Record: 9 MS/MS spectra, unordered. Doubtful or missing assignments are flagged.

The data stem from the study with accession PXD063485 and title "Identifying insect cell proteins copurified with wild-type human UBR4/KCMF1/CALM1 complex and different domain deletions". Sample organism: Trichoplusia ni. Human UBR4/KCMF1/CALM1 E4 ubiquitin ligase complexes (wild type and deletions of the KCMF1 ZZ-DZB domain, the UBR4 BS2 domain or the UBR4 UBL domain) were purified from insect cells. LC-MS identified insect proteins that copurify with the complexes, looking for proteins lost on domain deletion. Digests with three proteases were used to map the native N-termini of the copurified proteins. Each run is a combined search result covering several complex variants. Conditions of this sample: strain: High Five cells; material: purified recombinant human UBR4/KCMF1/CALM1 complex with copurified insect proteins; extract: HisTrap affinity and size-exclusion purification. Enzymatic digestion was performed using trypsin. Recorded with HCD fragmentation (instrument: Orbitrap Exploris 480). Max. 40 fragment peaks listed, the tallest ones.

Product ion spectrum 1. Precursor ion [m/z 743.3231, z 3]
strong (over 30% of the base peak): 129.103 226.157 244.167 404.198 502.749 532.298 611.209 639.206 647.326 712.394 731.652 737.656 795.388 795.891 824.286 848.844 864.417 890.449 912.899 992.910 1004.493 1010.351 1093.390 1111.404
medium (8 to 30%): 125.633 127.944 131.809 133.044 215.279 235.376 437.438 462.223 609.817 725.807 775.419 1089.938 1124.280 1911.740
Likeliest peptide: C[Pyro-carbamidomethyl]PTC[Carbamidomethyl]HGQGETINDKDKC[Carbamidomethyl]PK (favoured)
Ions assigned: 244.167 [y2], 129.103 [y1-H2O], 1004.493 [y8], 795.891 [y14 2+ M+1], 1111.404 [b10], 1010.351 [b9], 639.206 [b5], 890.449 [y7], 502.749 [y8 2+], 1093.390 [b10-H2O], 647.326 [y5], 737.656 [precursor-NH3 3+], 824.286 [b7], 992.910 [b17 2+], 611.209 [a5], 848.844 [b15 2+], 912.899 [b16 2+], 226.157 [y2-H2O], 532.298 [y4], 795.388 [y14 2+], 404.198 [y3], 775.419 [y6], 609.817 [y10 2+], 133.044 [Imm-C(cam)]

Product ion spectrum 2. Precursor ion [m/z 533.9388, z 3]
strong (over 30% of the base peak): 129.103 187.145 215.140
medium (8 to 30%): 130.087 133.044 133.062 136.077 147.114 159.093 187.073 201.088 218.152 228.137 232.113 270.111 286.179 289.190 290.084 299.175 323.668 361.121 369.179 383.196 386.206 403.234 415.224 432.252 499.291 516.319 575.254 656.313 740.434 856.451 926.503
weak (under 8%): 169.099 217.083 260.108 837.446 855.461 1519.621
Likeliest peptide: TIAEC[Carbamidomethyl]VADE[Dehydrated]LINAAK (favoured); TIAEC[Carbamidomethyl]VAD[Dehydrated]ELINAAK (outside chance)
The fragments leave the site open.
Ions assigned, assuming the first: 187.145 [a2], 129.103 [y1-H2O], 215.140 [b2], 386.206 [y4-NH3], 133.044 [Imm-C(cam)], 361.121 [int. AEC[Carbamidomethyl]], 403.234 [y4], 516.319 [y5], 147.114 [y1], 289.190 [y3], 232.113 [int. C[Carbamidomethyl]V-CO], 926.503 [y9], 286.179 [b3], 499.291 [y5-NH3], 299.175 [int. INA], 575.254 [b5], 218.152 [y2], 290.084 [int. EC[Carbamidomethyl]], 740.434 [y7], 187.073 [int. AD], 228.137 [int. IN], 130.087 [y1-NH3], 415.224 [b4], 201.088 [int. AE], 656.313 [b6-H2O], 855.461 [y8], 837.446 [y8-H2O], 260.108 [int. C[Carbamidomethyl]V]

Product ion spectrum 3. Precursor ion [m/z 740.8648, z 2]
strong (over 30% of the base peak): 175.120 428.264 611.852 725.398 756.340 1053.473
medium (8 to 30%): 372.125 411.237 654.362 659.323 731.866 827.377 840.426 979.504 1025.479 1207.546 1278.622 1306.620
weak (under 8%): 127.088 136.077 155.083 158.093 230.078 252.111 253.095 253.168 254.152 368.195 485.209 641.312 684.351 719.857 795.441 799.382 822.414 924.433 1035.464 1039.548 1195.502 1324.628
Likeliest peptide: C[Pyro-carbamidomethyl]DLLRDAPEPGVR (favoured)
Ions assigned: 428.264 [y4], 1053.473 [b9], 611.852 [y11 2+], 725.398 [y7], 756.340 [b6], 175.120 [y1], 1025.479 [a9], 411.237 [y4-NH3], 840.426 [y8], 654.362 [y6], 1278.622 [a12], 827.377 [b7], 1306.620 [b12], 1207.546 [b11], 979.504 [y9-NH3], 731.866 [precursor-H2O 2+], 372.125 [b3], 641.312 [b5], 254.152 [int. PGV], 485.209 [b4], 822.414 [y8-H2O], 127.088 [int. PG-CO], 155.083 [int. PG], 1035.464 [b9-H2O], 158.093 [y1-NH3], 924.433 [b8], 799.382 [a7]

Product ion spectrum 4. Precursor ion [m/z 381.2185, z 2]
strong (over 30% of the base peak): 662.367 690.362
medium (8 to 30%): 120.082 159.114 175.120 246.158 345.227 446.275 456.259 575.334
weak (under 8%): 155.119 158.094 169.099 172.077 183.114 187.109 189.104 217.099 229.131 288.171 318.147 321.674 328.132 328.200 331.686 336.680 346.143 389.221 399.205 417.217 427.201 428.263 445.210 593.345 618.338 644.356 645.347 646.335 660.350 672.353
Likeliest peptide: VSFT[Dehydrated]VAR (outside chance); VS[Dehydrated]FTVAR (outside chance)
The fragments leave the site open.
Ions assigned, assuming the first: 662.367 [y6], 575.334 [y5], 120.082 [Imm-F], 175.120 [y1], 159.114 [a2], 345.227 [y3], 246.158 [y2], 229.131 [y2-NH3], 288.171 [y5 2+], 644.356 [y6-H2O], 331.686 [y6 2+], 389.221 [a4], 187.109 [b2], 318.147 [int. SFT[Dehydrated]], 417.217 [b4], 158.094 [y1-NH3], 328.200 [y3-NH3], 399.205 [b4-H2O], 428.263 [y4], 183.114 [int. T[Dehydrated]V], 155.119 [int. T[Dehydrated]V-CO], 169.099 [b2-H2O]

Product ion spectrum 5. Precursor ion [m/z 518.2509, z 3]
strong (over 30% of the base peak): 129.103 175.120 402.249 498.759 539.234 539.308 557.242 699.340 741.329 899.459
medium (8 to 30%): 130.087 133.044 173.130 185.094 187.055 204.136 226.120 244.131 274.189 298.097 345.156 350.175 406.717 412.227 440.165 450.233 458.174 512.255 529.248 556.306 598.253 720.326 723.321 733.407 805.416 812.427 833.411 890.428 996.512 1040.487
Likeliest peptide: C[Pyro-carbamidomethyl]ADKVPSIC[Carbamidomethyl]HQVR (favoured)
Ions assigned: 498.759 [y8 2+], 699.340 [y5], 539.308 [y4], 557.242 [b5], 899.459 [y7], 402.249 [y3], 539.234 [b5-H2O], 741.329 [b7], 175.120 [y1], 350.175 [y5 2+], 244.131 [int. DK], 458.174 [b4], 996.512 [y8], 133.044 [Imm-C(cam)], 723.321 [b7-H2O], 529.248 [a5], 812.427 [y6], 187.055 [a2], 440.165 [b4-H2O], 512.255 [precursor-H2O 3+], 185.094 [int. PS], 450.233 [y7 2+], 406.717 [y6 2+], 274.189 [y2], 298.097 [int. C[Carbamidomethyl]H]

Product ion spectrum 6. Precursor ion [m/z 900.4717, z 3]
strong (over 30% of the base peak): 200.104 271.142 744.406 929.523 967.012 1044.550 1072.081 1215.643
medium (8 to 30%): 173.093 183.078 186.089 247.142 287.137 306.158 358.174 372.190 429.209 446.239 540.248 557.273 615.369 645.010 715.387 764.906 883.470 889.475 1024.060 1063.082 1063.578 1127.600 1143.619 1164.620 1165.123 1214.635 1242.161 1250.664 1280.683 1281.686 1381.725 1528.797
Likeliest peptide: AQATGQPLPAHVFTHVN[Deamidated]GKPTNISGR (secure)
Ions assigned: 1072.081 [y20 2+], 967.012 [y18 2+], 929.523 [y9], 200.104 [b2], 1044.550 [y10], 271.142 [b3], 744.406 [y7], 1165.123 [y22 2+ M+1], 183.078 [b2-NH3], 1528.797 [y14], 1250.664 [y24 2+], 1143.619 [y11], 1164.620 [y22 2+], 358.174 [int. QATG], 1063.578 [y20-H2O 2+ M+1], 615.369 [int. PLPAHV], 173.093 [int. AT], 372.190 [b4], 1127.600 [y21-NH3 2+], 1381.725 [y13], 287.137 [int. TGQ], 429.209 [b5], 540.248 [b6-NH3], 1281.686 [y12 M+1], 306.158 [int. PAH], 1242.161 [y24-NH3 2+], 557.273 [b6], 764.906 [y14 2+], 1063.082 [y20-H2O 2+], 186.089 [int. GQ], 1280.683 [y12]

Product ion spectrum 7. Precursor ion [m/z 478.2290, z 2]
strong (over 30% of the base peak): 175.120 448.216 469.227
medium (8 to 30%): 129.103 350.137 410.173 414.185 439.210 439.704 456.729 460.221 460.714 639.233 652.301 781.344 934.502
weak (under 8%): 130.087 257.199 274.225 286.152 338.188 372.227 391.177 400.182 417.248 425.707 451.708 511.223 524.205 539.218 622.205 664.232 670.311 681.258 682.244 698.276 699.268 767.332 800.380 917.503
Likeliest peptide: KKDELER plus a calcium ion in place of two protons (+37.947 Da), site not determined (probable)
Ions assigned: 469.227 [precursor-H2O 2+], 175.120 [y1], 781.344 [b6], 652.301 [b5], 414.185 [y6 2+], 350.137 [y5 2+], 681.258 [y5-H2O], 699.268 [y5], 524.205 [int. KDE[Cation:Ca]L], 417.248 [y3], 511.223 [a4], 372.227 [b3], 682.244 [y5-NH3], 539.218 [b4], 391.177 [b6 2+], 257.199 [b2], 286.152 [y2-H2O]

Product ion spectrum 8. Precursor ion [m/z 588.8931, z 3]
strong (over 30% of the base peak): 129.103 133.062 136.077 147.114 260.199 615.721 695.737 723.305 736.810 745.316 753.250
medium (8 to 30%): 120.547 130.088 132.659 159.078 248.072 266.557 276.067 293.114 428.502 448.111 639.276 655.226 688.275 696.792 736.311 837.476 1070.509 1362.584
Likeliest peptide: DC[Carbamidomethyl]PDETNQSTFGDIK, carrying a calcium ion in place of two protons (+37.947 Da) at an undetermined site (uncertain)
Ions assigned: 260.199 [y2], 147.114 [y1], 129.103 [y1-H2O], 745.316 [y13 2+], 736.810 [y13-NH3 2+], 130.088 [y1-NH3], 736.311 [y13-H2O 2+], 696.792 [y12 2+], 639.276 [y11 2+], 248.072 [a2], 276.067 [b2], 688.275 [y12-NH3 2+]

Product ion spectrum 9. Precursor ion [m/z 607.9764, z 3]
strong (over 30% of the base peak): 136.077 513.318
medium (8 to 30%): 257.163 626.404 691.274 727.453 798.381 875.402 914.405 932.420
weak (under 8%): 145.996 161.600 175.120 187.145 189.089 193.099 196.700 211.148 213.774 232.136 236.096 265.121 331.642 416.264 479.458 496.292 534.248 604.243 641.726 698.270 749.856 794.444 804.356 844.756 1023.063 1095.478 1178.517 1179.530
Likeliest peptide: STYDHSLAGYTLPLQR (secure)
Ions assigned: 513.318 [y4], 136.077 [Imm-Y], 257.163 [y4 2+], 932.420 [b9], 727.453 [y6], 626.404 [y5], 875.402 [b8], 914.405 [b9-H2O], 691.274 [b6], 1179.530 [b11-H2O M+1], 1095.478 [b10], 1178.517 [b11-H2O], 804.356 [b7], 189.089 [b2], 175.120 [y1], 496.292 [y4-NH3], 265.121 [int. TY], 604.243 [b5], 416.264 [y3], 211.148 [int. LP]